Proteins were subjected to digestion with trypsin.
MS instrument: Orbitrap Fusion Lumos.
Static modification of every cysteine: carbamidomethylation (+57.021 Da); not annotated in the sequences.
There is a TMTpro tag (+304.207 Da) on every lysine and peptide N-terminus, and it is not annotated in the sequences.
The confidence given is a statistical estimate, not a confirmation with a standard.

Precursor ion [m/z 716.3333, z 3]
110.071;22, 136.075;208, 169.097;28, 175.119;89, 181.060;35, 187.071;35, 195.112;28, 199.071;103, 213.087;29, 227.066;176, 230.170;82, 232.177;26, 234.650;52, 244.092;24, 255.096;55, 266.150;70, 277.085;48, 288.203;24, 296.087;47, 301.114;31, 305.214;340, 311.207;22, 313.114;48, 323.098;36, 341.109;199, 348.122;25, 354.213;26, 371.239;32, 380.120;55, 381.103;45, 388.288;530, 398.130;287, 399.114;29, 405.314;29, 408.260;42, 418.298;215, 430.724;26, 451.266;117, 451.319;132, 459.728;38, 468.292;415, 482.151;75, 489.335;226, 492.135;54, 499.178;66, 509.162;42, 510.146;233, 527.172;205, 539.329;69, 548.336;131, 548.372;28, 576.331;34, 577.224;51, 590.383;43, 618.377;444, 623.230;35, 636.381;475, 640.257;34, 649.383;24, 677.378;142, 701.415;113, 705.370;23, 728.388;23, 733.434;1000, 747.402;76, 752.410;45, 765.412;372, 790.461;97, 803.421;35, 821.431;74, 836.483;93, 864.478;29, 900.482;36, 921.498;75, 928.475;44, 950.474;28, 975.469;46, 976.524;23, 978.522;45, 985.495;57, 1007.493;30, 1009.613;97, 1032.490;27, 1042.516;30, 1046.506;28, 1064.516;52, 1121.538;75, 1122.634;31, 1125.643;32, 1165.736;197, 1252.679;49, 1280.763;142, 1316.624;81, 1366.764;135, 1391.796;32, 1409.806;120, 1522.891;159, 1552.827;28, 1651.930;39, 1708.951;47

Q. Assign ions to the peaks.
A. 136.075 -> immonium Y, 187.071 -> y(2)-18, 244.092 -> int GGE, 301.114 -> int GGGE, 305.214 -> tag ion, 348.122 -> int AEM(ox), 418.298 -> b(1), 489.335 -> b(2), 590.383 -> a(3), 618.377 -> b(3), 701.415 -> b(4)-64, 747.402 -> b(4)-18, 752.410 -> y(4), 765.412 -> b(4), 821.431 -> y(5)-98, 864.478 -> b(5)-64, 900.482 -> a(5), 921.498 -> b(6)-64, 928.475 -> b(5), 950.474 -> y(6)-98, 978.522 -> b(7)-64, 985.495 -> b(6), 1007.493 -> y(7)-98, 1042.516 -> b(7), 1064.516 -> y(8)-98, 1121.538 -> y(9)-98

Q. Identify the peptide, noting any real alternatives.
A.
- LAEM(ox)YGGGES(ph)DKDA | 99%